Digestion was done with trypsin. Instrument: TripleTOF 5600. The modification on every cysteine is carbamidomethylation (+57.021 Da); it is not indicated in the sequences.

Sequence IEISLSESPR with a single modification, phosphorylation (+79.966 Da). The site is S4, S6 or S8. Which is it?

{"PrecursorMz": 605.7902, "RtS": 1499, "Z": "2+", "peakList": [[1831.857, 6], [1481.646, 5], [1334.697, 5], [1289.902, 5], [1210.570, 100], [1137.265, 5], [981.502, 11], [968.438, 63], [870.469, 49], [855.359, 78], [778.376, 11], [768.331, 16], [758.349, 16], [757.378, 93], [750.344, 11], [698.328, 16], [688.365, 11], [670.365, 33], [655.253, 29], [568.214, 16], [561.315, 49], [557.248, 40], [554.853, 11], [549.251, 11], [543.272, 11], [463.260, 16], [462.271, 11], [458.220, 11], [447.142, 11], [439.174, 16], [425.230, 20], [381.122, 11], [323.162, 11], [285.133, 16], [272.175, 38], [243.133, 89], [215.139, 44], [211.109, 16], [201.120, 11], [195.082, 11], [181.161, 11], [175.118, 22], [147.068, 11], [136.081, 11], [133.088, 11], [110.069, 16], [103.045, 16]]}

Site = S8; peptide = IEISLSES[+79.9663]PR. Putting the modification on S8 matches y3 at 439.174 and y4 at 568.214; putting it on S6 does not. ion(s): y3 at 439.174, y5 at 655.253 and y6 at 768.331 | fits: S8 | does not fit: S4.

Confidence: high
Labelled peaks:
175.118 → y1
215.139 → a2
243.133 → b2
272.175 → y2
439.174 → y3
549.251 → y9++
568.214 → y4
655.253 → y5
757.378 → y7-H3PO4
768.331 → y6
855.359 → y7
870.469 → y8-H3PO4
968.438 → y8
1210.570 → parent